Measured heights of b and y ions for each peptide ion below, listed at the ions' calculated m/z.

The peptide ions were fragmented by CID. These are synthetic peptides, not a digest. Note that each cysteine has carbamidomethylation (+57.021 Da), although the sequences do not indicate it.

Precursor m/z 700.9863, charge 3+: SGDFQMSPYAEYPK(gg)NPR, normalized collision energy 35
[
1) 260.088|18 <b3>
2) 272.172|7 <y2>
3) 314.680|1 <y4(2+)>
4) 363.206|49 <y5(2+)>
5) 386.215|6 <y3>
6) 407.156|15 <b4>
7) 444.738|26 <y6(2+)>
8) 509.259|4 <y7(2+)>
9) 535.215|23 <b5>
10) 544.778|10 <y8(2+)>
11) 626.309|9 <y9(2+)>
12) 628.353|11 <y4>
13) 666.255|40 <b6>
14) 674.836|57 <y10(2+)>
15) 718.352|84 <y11(2+)>
16) 725.405|72 <y5>
17) 753.287|13 <b7>
18) 783.872|100 <y12(2+)>
19) 847.901|37 <y13(2+)>
20) 850.340|7 <b8>
21) 858.372|3 <b14(2+)>
22) 888.469|17 <y6>
23) 915.394|1 <b15(2+)>
24) 921.436|16 <y14(2+)>
25) 963.920|1 <b16(2+)>
26) 978.949|6 <y15(2+)>
27) 1007.460|2 <y16(2+)>
28) 1013.403|4 <b9>
29) 1017.511|9 <y7>
30) 1084.440|3 <b10>
31) 1088.548|4 <y8>
32) 1213.483|14 <b11>
33) 1348.664|1 <y10>
34) 1376.546|5 <b12>
]

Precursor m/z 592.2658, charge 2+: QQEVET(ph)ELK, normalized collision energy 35
[
1) 257.124|5 <b2>
2) 260.197|10 <y2>
3) 285.630|1 <y4(2+)>
4) 386.167|2 <b3>
5) 389.239|7 <y3>
6) 399.686|1 <y6(2+)>
7) 464.207|5 <y7(2+)>
8) 485.235|6 <b4>
9) 528.236|10 <y8(2+)>
10) 570.253|57 <y4>
11) 614.278|3 <b5>
12) 699.296|100 <y5>
13) 795.292|2 <b6>
14) 798.365|28 <y6>
15) 924.335|2 <b7>
16) 927.407|15 <y7>
17) 1037.419|3 <b8>
18) 1055.466|4 <y8>
]

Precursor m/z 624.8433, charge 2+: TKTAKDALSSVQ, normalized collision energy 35
[
1) 230.150|15 <b2>
2) 246.145|13 <y2>
3) 323.182|1 <b6(2+)>
4) 331.198|4 <b3>
5) 333.177|6 <y3>
6) 402.235|10 <b4>
7) 415.243|3 <b8(2+)>
8) 420.209|18 <y4>
9) 458.759|4 <b9(2+)>
10) 459.748|4 <y9(2+)>
11) 502.275|11 <b10(2+)>
12) 510.272|4 <y10(2+)>
13) 530.330|17 <b5>
14) 533.293|21 <y5>
15) 551.809|67 <b11(2+)>
16) 574.320|6 <y11(2+)>
17) 604.330|16 <y6>
18) 645.357|10 <b6>
19) 716.394|18 <b7>
20) 719.357|6 <y7>
21) 829.478|67 <b8>
22) 847.452|16 <y8>
23) 916.510|30 <b9>
24) 918.489|17 <y9>
25) 1003.542|21 <b10>
26) 1019.537|53 <y10>
27) 1102.610|100 <b11>
]

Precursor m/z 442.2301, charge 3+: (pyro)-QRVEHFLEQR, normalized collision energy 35
[
1) 175.119|5 <y1>
2) 216.614|5 <y3(2+)>
3) 248.629|6 <b4(2+)>
4) 268.140|5 <b2>
5) 303.178|100 <y2>
6) 317.159|64 <b5(2+)>
7) 346.690|13 <y5(2+)>
8) 367.209|7 <b3>
9) 390.693|48 <b6(2+)>
10) 415.219|10 <y6(2+)>
11) 432.220|64 <y3>
12) 447.235|4 <b7(2+)>
13) 479.741|1 <y7(2+)>
14) 496.251|23 <b4>
15) 511.756|37 <b8(2+)>
16) 529.275|7 <y8(2+)>
17) 545.304|81 <y4>
18) 575.786|3 <b9(2+)>
19) 633.310|81 <b5>
20) 692.373|35 <y5>
21) 780.379|5 <b6>
]

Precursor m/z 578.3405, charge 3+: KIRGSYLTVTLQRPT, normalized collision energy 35
[
1) 187.113|2 <y3(2+)>
2) 217.118|5 <y2>
3) 307.685|3 <y5(2+)>
4) 353.206|1 <b6(2+)>
5) 358.208|6 <y6(2+)>
6) 373.219|15 <y3>
7) 398.287|3 <b3>
8) 407.743|4 <y7(2+)>
9) 409.748|19 <b7(2+)>
10) 458.267|23 <y8(2+)>
11) 460.272|21 <b8(2+)>
12) 501.278|100 <y4>
13) 509.806|100 <b9(2+)>
14) 514.809|1 <y9(2+)>
15) 542.341|4 <b5>
16) 560.330|29 <b10(2+)>
17) 596.340|1 <y10(2+)>
18) 614.362|37 <y5>
19) 616.872|31 <b11(2+)>
20) 680.901|13 <b12(2+)>
21) 705.404|3 <b6>
22) 715.410|83 <y6>
23) 746.418|2 <y13(2+)>
24) 758.952|50 <b13(2+)>
25) 802.960|4 <y14(2+)>
26) 807.478|10 <b14(2+)>
27) 814.478|14 <y7>
28) 818.488|14 <b7>
29) 915.526|8 <y8>
30) 919.536|7 <b8>
31) 1018.604|6 <b9>
]

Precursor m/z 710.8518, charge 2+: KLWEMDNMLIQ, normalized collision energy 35
[
1) 242.186|2 <b2>
2) 260.160|20 <y2>
3) 344.678|1 <b5(2+)>
4) 373.245|5 <y3>
5) 428.266|6 <b3>
6) 459.213|2 <b7(2+)>
7) 504.285|4 <y4>
8) 524.733|5 <b8(2+)>
9) 557.308|7 <b4>
10) 581.275|16 <b9(2+)>
11) 618.328|6 <y5>
12) 637.817|52 <b10(2+)>
13) 688.349|45 <b5>
14) 803.376|7 <b6>
15) 864.395|6 <y7>
16) 917.419|7 <b7>
17) 993.438|11 <y8>
18) 1048.459|13 <b8>
19) 1161.543|51 <b9>
20) 1179.517|3 <y9>
21) 1274.627|100 <b10>
]

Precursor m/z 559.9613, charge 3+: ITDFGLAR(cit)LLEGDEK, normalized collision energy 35
[
1) 215.139|12 <b2>
2) 276.155|15 <y2>
3) 330.166|6 <b3>
4) 345.669|24 <y6(2+)>
5) 391.182|11 <y3>
6) 402.211|15 <y7(2+)>
7) 438.235|4 <b8(2+)>
8) 448.204|97 <y4>
9) 477.234|8 <b4>
10) 480.753|33 <y8(2+)>
11) 494.777|52 <b9(2+)>
12) 516.272|94 <y9(2+)>
13) 534.256|14 <b5>
14) 551.319|98 <b10(2+)>
15) 577.246|100 <y5>
16) 615.840|10 <b11(2+)>
17) 644.351|3 <b12(2+)>
18) 647.340|82 <b6>
19) 674.859|4 <y12(2+)>
20) 690.330|74 <y6>
21) 701.864|7 <b13(2+)>
22) 718.377|26 <b7>
23) 732.372|21 <y13(2+)>
24) 766.386|4 <b14(2+)>
25) 782.896|10 <y14(2+)>
26) 803.415|45 <y7>
27) 875.462|36 <b8>
28) 960.500|8 <y8>
29) 988.546|21 <b9>
]

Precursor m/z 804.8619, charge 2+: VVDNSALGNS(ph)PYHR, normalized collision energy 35
[
1) 312.178|2 <y2>
2) 314.171|1 <b3>
3) 572.294|12 <y4>
4) 586.283|2 <b6>
5) 591.259|2 <y10(2+)>
6) 648.280|7 <y11(2+)>
7) 699.367|1 <b7>
8) 705.794|10 <y12(2+)>
9) 739.292|4 <y5>
10) 755.328|6 <y13(2+)>
11) 756.389|100 <b8>
12) 853.335|2 <y6>
13) 870.432|2 <b9>
14) 910.357|13 <y7>
15) 1023.441|7 <y8>
16) 1094.478|2 <y9>
17) 1181.510|1 <y10>
18) 1434.605|2 <b13>
]

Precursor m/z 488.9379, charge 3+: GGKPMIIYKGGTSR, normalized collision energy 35
[
1) 175.119|2 <y1>
2) 243.145|3 <b3>
3) 292.665|5 <b6(2+)>
4) 303.172|4 <y6(2+)>
5) 384.704|6 <y7(2+)>
6) 420.220|4 <y4>
7) 441.246|4 <y8(2+)>
8) 471.238|3 <b5>
9) 477.242|38 <y5>
10) 497.788|6 <y9(2+)>
11) 523.297|2 <b10(2+)>
12) 563.308|5 <y10(2+)>
13) 584.323|8 <b6>
14) 605.337|11 <y6>
15) 611.834|100 <y11(2+)>
16) 675.882|2 <y12(2+)>
17) 697.407|13 <b7>
18) 768.400|8 <y7>
19) 860.470|10 <b8>
20) 881.484|4 <y8>
21) 994.568|1 <y9>
]

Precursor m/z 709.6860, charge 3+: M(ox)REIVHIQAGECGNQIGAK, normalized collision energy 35
[
1) 218.150|2 <y2>
2) 258.661|2 <y5(2+)>
3) 275.171|15 <y3>
4) 315.682|2 <y6(2+)>
5) 388.255|16 <y4>
6) 391.703|93 <b6(2+)>
7) 424.208|2 <y8(2+)>
8) 433.186|5 <b3>
9) 448.245|36 <b7(2+)>
10) 488.729|3 <y9(2+)>
11) 512.274|100 <b8(2+)>
12) 516.314|13 <y5>
13) 517.240|11 <y10(2+)>
14) 546.270|20 <b4>
15) 547.792|36 <b9(2+)>
16) 552.759|5 <y11(2+)>
17) 576.303|28 <b10(2+)>
18) 616.788|21 <y12(2+)>
19) 630.357|13 <y6>
20) 640.824|48 <b11(2+)>
21) 645.339|66 <b5>
22) 673.330|39 <y13(2+)>
23) 687.378|35 <y7>
24) 720.840|5 <b12(2+)>
25) 741.860|17 <y14(2+)>
26) 749.350|11 <b13(2+)>
27) 782.398|59 <b6>
28) 791.394|1 <y15(2+)>
29) 806.372|22 <b14(2+)>
30) 847.409|37 <y8>
31) 847.936|19 <y16(2+)>
32) 870.401|38 <b15(2+)>
33) 895.482|30 <b7>
34) 926.943|30 <b16(2+)>
35) 955.454|6 <b17(2+)>
36) 976.452|15 <y9>
37) 990.973|34 <b18(2+)>
38) 1023.540|4 <b8>
39) 1033.473|72 <y10>
40) 1104.510|68 <y11>
41) 1232.569|23 <y12>
42) 1345.653|6 <y13>
]

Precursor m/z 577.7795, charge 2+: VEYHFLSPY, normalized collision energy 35
[
1) 229.118|3 <b2>
2) 279.134|71 <y2>
3) 366.166|27 <y3>
4) 438.716|1 <b7(2+)>
5) 479.250|4 <y4>
6) 487.243|19 <b8(2+)>
7) 528.245|3 <y8(2+)>
8) 529.241|4 <b4>
9) 626.318|3 <y5>
10) 676.309|3 <b5>
11) 763.377|2 <y6>
12) 789.393|42 <b6>
13) 876.425|100 <b7>
14) 926.441|10 <y7>
15) 1055.483|1 <y8>
]

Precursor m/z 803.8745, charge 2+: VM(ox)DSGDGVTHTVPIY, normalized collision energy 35
[
1) 392.218|37 <y3>
2) 608.269|6 <b12(2+)>
3) 621.218|3 <b6>
4) 656.796|8 <b13(2+)>
5) 680.823|2 <y13(2+)>
6) 713.338|21 <b14(2+)>
7) 729.393|9 <y6>
8) 777.308|3 <b8>
9) 830.441|3 <y7>
10) 986.531|4 <y9>
11) 1101.557|1 <y10>
12) 1116.463|3 <b11>
13) 1158.579|2 <y11>
14) 1215.531|100 <b12>
15) 1245.611|1 <y12>
16) 1360.638|4 <y13>
]